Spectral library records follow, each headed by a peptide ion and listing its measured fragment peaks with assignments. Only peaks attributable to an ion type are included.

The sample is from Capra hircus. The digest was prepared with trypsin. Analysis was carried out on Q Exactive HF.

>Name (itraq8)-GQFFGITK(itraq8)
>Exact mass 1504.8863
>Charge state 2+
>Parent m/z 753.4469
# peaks
101.07:15.0 Q immonium
305.21:27.2 cleaved tag
362.23:79.5 b1
451.32:56.3 y1
462.30:45.1 a2
490.29:100.0 b2
552.36:44.5 y2
609.36:44.8 a3
637.36:53.4 b3
722.46:16.1 y4
756.43:28.1 a4
784.43:50.1 b4
841.45:83.9 b5
926.53:31.3 a6
954.53:35.3 b6
1016.60:13.3 y6
1055.57:21.6 b7
ID confidence: very high

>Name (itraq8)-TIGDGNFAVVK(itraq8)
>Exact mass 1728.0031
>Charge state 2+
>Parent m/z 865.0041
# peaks
378.26:7.7 a1
406.26:78.4 b1
451.31:100.0 y1
491.35:11.5 a2
501.33:16.2 b2-H2O
519.34:40.7 b2
550.38:44.5 y2
576.36:17.7 b3
649.45:21.4 y3
673.38:9.8 b4-H2O
691.39:54.4 b4
720.49:13.1 y4
748.41:11.8 b5
844.44:9.7 b6-H2O
862.45:90.9 b6
981.52:24.0 a7
991.51:6.7 b7-H2O
1009.52:49.9 b7
1038.62:15.5 y7
1052.57:15.7 a8
1062.54:16.3 b8-H2O
1080.55:77.0 b8
1151.63:9.5 a9
1179.63:37.5 b9
1278.68:10.9 b10
ID confidence: very high